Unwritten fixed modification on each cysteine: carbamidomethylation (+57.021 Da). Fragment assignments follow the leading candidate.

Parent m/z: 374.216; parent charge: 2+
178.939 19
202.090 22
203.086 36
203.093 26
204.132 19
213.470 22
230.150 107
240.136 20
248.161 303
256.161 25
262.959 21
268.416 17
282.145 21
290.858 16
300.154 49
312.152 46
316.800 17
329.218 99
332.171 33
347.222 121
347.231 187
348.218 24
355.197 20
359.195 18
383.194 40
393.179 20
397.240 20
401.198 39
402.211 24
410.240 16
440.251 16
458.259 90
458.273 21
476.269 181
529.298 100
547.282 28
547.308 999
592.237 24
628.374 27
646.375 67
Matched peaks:
m/z 248.16: y2 +TK
m/z 347.23: y3 +V
m/z 476.27: y4 +E
m/z 547.31: y5 +A
m/z 646.38: y6 +V
m/z 401.20: b4
m/z 230.15: y2-H2O
m/z 329.22: y3-H2O
m/z 458.26: y4-H2O
m/z 529.30: y5-H2O
m/z 628.37: y6-H2O
m/z 383.19: b4-H2O
m/z 282.15: int. VAE-H2O
m/z 300.15: int. VAE
Suggested sequence: TVAEVTK (99%)
Modified residues: none | Intensity explained: 77% | Bonds covered: 5 of 6 | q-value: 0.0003 | Source protein: Valine--tRNA ligase (valS, Q9A8N3) | Measured neutral mass: 746.417 Da

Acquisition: The sample was obtained from Caulobacter vibrioides NA1000. Digestion was done with trypsin. MS/MS acquired on timsTOF Pro.